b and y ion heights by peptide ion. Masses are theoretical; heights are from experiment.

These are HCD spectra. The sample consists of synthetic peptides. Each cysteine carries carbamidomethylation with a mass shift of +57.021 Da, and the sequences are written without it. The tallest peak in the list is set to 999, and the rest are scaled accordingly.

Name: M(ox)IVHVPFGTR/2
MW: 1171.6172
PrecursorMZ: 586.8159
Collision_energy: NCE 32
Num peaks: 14
175.119 100 y1
261.127 210 b2
333.188 17 y3
360.195 169 b3
407.222 182 y7++
456.756 152 y8++
480.257 18 y4
497.254 176 b4
577.309 999 y5
596.323 91 b5
676.378 366 y6
813.437 526 y7
912.505 301 y8
1025.589 23 y9

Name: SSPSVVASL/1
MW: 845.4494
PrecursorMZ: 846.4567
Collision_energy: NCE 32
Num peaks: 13
132.102 47 y1
175.071 98 b2
219.134 465 y2
272.124 199 b3
290.171 133 y3
359.156 581 b4
389.239 133 y4
458.225 999 b5
488.308 47 y5
557.293 670 b6
628.330 283 b7
672.393 600 y7
715.362 83 b8

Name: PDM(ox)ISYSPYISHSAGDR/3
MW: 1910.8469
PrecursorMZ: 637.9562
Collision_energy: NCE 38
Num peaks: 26
175.119 519 y1
213.087 688 b2
290.146 19 y2
321.651 195 y6++
347.167 83 y3
360.122 880 b3
365.167 168 y7++
418.204 217 y4
421.709 84 y8++
473.206 117 b4
503.241 67 y9++
505.237 643 y5
551.767 379 y10++
560.238 82 b5
595.283 154 y11++
642.295 352 y6
676.815 38 y12++
720.331 55 y13++
729.327 999 y7
810.334 94 b7
842.411 420 y8
1005.475 154 y9
1102.528 383 y10
1189.560 170 y11
1352.623 65 y12
1439.655 102 y13

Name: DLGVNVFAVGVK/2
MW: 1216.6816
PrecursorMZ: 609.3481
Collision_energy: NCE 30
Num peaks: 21
147.113 73 y1
229.118 318 b2
246.181 19 y2
286.140 554 b3
303.203 212 y3
385.208 77 b4
402.271 127 y4
417.248 17 y8++
466.782 5 y9++
473.308 143 y5
499.251 16 b5
551.835 8 y11++
598.320 36 b6
620.377 454 y6
719.445 255 y7
745.388 16 b7
833.488 999 y8
915.493 6 b9
932.556 149 y9
989.578 804 y10
1102.662 15 y11

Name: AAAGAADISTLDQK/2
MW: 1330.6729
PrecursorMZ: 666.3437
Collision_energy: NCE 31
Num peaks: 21
143.081 999 b2
147.113 150 y1
214.119 334 b3
271.140 899 b4
275.171 448 y2
342.177 602 b5
390.198 411 y3
413.214 152 b6
503.282 215 y4
528.241 140 b7
531.277 20 y10++
595.307 59 y12++
604.330 290 y5
641.325 60 b8
691.362 967 y6
804.446 434 y7
919.473 750 y8
990.510 816 y9
1061.547 224 y10
1118.569 436 y11
1189.606 172 y12

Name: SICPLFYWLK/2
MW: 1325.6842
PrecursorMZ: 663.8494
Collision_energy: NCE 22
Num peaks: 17
147.113 19 y1
201.123 123 b2
260.197 20 y2
361.154 287 b3
446.276 31 y3
483.776 18 y7++
563.791 999 y8++
571.291 12 b5
609.340 36 y4
718.359 13 b6
756.408 36 y5
869.492 20 y6
881.423 13 b7
966.545 623 y7
1067.502 6 b8
1126.575 277 y8
1180.586 10 b9